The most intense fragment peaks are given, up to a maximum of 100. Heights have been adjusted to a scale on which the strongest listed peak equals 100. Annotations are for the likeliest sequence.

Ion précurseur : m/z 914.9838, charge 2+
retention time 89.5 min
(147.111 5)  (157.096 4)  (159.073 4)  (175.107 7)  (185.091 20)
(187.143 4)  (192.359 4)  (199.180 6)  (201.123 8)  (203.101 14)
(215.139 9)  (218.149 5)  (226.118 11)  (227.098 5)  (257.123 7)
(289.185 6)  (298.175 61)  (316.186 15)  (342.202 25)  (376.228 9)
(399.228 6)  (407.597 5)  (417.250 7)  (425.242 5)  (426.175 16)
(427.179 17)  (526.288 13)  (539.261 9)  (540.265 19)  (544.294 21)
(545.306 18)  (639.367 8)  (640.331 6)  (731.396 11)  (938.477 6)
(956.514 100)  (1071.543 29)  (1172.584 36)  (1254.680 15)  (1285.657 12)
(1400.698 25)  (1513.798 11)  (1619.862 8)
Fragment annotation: 147.111 -> y1, 218.149 -> y2, 289.185 -> y3, 417.250 -> y4, 545.306 -> y5, 731.396 -> y7, 956.514 -> y9, 1071.543 -> y10, 1172.584 -> y11, 1285.657 -> y12, 1400.698 -> y13, 1513.798 -> y14, 203.101 -> b2, 316.186 -> b3, 544.294 -> b5, 201.123 -> y2-NH3, 185.091 -> b2-H2O, 298.175 -> b3-H2O, 526.288 -> b5-H2O, 639.367 -> b6-H2O, 175.107 -> a2, 187.143 -> int TL-CO, 215.139 -> int TL, 226.118 -> int PQ, 257.123 -> int QQ, 342.202 -> int LLD
Likeliest peptide: TTLLDITDPQSVQQAAK (0.99)
Error: -2.6 ppm
Explained intensity: 77%
Backbone bonds with an ion: 13 of 16
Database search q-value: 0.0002
Measured neutral mass: 1827.953 Da
Cleavage: one end was not made by the enzyme
Order not fixed by the main ion series: P9-Q10, S11-V12

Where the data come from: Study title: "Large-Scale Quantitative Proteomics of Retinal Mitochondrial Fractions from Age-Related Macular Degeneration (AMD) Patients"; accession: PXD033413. The sample material stems from Homo sapiens. Sample details: material: retinal pigment epithelium, organelle-enriched fraction; clinical group: no AMD (Minnesota Grading System stage 1). Proteolysis: trypsin. The instrument was Orbitrap Fusion Lumos.